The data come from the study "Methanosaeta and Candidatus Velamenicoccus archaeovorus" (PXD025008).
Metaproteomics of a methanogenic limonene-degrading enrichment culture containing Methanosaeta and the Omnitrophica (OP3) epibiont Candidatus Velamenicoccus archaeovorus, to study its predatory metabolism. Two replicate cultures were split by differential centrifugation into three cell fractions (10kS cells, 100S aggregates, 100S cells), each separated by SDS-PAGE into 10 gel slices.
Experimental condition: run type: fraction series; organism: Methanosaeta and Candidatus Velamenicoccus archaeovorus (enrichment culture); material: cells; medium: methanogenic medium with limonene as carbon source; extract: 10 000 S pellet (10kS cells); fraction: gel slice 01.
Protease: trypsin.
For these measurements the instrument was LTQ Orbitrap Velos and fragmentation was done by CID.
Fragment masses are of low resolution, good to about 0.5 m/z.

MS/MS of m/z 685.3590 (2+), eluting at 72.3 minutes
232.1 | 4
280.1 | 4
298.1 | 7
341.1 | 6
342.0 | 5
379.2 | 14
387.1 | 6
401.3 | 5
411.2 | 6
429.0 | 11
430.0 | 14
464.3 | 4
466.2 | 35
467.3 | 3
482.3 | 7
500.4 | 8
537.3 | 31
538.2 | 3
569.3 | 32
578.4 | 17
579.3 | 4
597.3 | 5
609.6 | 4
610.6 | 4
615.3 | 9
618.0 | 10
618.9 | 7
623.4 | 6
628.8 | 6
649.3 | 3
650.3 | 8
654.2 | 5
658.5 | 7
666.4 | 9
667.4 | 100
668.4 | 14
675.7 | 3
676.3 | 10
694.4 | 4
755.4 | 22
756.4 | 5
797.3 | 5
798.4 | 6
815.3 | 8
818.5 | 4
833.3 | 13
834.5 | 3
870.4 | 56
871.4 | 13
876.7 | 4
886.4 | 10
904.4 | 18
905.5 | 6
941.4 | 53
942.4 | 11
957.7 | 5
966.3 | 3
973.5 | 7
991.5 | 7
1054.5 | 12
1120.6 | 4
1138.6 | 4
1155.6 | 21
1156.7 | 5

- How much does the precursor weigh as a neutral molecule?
  Taking the proton mass 1.00728 off the m/z and then multiplying by 2 gives 1368.703 Da.

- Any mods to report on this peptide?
  None.

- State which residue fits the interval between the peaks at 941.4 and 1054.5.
  Observed 113.1, residue mass 113.1, matched to leucine or isoleucine (L/I).

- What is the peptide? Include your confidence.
  ITTLADAFASFGR (0.99)

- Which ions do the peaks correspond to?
  y8 870.4
y9 941.4
y4 466.2
y11-H2O++ 569.3
y5 537.3
y7 755.4
y11 1155.6
b9 904.4
y11++ 578.4
y3 379.2
b8 833.3
y8 13C 871.4
y10 1054.5
y9 13C 942.4
prec-H2O++ 676.3
b9-H2O 886.4
y6-H2O 666.4
b6 615.3
b8-H2O 815.3
b5 500.4
b5-H2O 482.3
b3-H2O 298.1
b10-H2O 973.5
b10 991.5
b4-H2O 411.2
y12++ 628.8
b9 13C 905.5
a4 401.3
y11 13C 1156.7
b6-H2O 597.3
y7 13C 756.4
b11-H2O 1120.6
y2 232.1
y4 13C 467.3
y5 13C 538.2
b8 13C 834.5